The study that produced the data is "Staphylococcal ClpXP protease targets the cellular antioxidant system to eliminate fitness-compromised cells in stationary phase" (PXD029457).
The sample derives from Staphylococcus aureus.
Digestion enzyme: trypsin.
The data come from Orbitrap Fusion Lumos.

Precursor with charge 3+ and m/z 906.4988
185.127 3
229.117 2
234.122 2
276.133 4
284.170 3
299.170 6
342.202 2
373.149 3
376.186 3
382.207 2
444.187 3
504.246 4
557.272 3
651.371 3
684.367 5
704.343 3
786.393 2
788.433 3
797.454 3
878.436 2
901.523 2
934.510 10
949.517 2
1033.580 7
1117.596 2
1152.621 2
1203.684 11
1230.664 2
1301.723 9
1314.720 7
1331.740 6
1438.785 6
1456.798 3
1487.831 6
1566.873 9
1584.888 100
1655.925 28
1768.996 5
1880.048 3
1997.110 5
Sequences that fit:
1. LANFGAFVEIAPGVQGLVHISEIAHK: 99%
PTMs: none | Formula: C126H197N33O34 | Calculated mass: 2716.4701 Da | Precursor mass error: +1.7 ppm | Share of listed intensity explained: 83% | Species: Staphylococcus aureus | Order not shown by the fragments: L1-A2, F4-F7, G13-V14, G16-L17, S21-A24, H25-K26
Assignments: y15 (1584.888), y16 (1655.925), y11 (1203.684), y8 (934.510), y15-H2O (1566.873), y12-NH3 (1314.720), y9 (1033.580), b3 (299.170), y12 (1331.740), y14 (1487.831), y17 (1768.996), y6 (684.367), y19 (1997.110), internal FGA (276.133), internal FVE (376.186), y7 (797.454), y18-H2O (1880.048), b6-NH3 (557.272), b2 (185.127), y2 (284.170), b7-NH3 (704.343), internal VE (229.117), internal PGVQ (382.207), b12 (1230.664), y18++ (949.517), internal VEI (342.202)